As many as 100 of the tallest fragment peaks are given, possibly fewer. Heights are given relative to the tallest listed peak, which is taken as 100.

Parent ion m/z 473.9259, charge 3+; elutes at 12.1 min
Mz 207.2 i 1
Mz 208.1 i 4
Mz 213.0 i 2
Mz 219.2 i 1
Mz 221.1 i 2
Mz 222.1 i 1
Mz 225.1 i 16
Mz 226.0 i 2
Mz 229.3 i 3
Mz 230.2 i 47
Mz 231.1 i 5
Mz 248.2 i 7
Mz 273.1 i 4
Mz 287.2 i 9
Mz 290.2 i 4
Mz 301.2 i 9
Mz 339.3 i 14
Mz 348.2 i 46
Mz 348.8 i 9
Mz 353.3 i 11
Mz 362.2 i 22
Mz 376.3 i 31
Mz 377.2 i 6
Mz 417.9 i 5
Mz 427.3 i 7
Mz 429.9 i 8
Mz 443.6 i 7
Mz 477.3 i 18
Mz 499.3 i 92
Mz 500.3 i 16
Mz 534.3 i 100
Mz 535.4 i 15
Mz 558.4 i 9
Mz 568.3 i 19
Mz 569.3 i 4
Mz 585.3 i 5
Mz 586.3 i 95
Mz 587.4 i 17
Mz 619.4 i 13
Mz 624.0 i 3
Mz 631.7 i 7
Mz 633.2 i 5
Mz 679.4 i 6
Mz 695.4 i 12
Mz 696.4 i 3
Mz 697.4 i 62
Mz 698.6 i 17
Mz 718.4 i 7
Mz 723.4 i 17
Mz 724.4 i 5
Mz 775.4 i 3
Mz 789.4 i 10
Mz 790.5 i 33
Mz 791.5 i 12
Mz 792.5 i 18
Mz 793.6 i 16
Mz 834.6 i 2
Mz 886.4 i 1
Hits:
1. [+229.1629]-GPDSHYGTK[+229.1629]: 0.99
Modifications: a TMT 6/10/11-plex tag on the N-terminus and a TMT 6/10/11-plex tag on K9
Molecular formula: C57[13C]8H100N14[15N]2O19
Error: -0.1 ppm
Cleavages seen: 7 of 8
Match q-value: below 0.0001
Order not shown by the fragments: P2-D3
Identified fragments: 376.3 y1; 477.3 y2; 534.3 y3; 697.4 y4; 417.9 y5++; 287.2 b1; 499.3 b3; 586.3 b4; 723.4 b5; 362.2 b5++; 886.4 b6; 679.4 y4-H2O; 353.3 b5-H2O++; 377.2 y1 isotope; 500.3 b3 isotope; 535.4 y3 isotope; 587.4 b4 isotope; 724.4 b5 isotope

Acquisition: Taxonomy: Mus musculus. The protease here was trypsin. Data were collected on Orbitrap Eclipse. Fragment tolerance: 0.5 m/z.